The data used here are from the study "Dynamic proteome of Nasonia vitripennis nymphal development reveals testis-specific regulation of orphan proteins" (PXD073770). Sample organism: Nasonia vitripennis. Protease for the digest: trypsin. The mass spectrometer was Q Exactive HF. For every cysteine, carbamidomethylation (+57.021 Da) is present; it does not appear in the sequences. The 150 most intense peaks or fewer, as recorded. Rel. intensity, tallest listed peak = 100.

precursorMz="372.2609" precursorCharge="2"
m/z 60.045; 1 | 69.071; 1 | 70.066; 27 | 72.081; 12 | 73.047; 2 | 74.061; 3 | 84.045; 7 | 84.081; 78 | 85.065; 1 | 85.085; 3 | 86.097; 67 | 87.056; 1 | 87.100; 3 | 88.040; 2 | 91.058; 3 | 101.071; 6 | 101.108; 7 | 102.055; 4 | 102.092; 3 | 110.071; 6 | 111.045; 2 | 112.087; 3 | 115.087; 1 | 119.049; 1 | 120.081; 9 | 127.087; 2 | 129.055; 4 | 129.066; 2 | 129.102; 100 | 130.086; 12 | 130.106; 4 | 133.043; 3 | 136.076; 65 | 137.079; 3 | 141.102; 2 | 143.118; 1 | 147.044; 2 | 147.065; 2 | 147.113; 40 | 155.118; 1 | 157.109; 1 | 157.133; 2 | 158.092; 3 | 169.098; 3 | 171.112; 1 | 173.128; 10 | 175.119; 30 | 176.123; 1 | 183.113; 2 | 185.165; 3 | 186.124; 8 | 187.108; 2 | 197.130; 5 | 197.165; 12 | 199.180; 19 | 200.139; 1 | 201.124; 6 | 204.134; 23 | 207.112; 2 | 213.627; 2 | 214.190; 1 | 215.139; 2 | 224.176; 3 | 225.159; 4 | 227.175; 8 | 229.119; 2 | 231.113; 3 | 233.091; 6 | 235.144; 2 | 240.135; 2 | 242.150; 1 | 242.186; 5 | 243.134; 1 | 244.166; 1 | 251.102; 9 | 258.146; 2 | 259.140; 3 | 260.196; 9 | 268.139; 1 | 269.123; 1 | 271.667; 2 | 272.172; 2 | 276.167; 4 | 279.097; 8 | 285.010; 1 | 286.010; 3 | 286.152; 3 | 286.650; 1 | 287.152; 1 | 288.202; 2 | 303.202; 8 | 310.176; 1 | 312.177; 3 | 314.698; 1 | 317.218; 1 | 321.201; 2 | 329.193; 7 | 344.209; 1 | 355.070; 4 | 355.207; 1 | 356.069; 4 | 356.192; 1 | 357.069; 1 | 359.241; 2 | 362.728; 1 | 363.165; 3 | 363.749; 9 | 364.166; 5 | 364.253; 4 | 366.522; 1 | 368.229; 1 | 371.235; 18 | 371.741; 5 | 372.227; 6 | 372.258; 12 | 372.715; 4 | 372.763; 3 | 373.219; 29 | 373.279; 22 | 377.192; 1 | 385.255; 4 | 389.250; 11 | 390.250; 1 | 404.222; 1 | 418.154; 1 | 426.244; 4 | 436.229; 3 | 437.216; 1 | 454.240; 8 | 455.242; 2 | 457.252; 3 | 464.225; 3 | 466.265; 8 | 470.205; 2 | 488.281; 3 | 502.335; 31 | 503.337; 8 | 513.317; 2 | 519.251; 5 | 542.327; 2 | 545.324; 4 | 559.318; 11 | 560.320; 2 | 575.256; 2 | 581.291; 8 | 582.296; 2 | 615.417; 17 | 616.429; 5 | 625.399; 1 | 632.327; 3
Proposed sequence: LKIGKGK
Estimated confidence: very weak
Competing matches: KIKAVGK (very weak)
The fragments do not clearly separate these candidates.
Precursor neutral mass: 742.507 Da
Ion assignments for the leading candidate:
147.11 → y1
204.13 → y2
389.25 → y4
502.34 → y5
242.19 → b2
129.10 → y1-H2O
130.09 → y1-NH3
186.12 → y2-H2O
187.11 → y2-NH3
224.18 → b2-H2O
225.16 → b2-NH3
214.19 → a2
363.75 → prec-NH3(2+)
372.26 → prec(2+)
84.08 → K-NH3 immonium
86.10 → L/I immonium
101.11 → K immonium
85.09 → K-NH3 immonium+i
87.10 → L/I immonium+i
130.11 → y1-H2O+i
364.25 → prec-NH3(2+)+i
372.76 → prec(2+)+i
390.25 → y4+i
503.34 → y5+i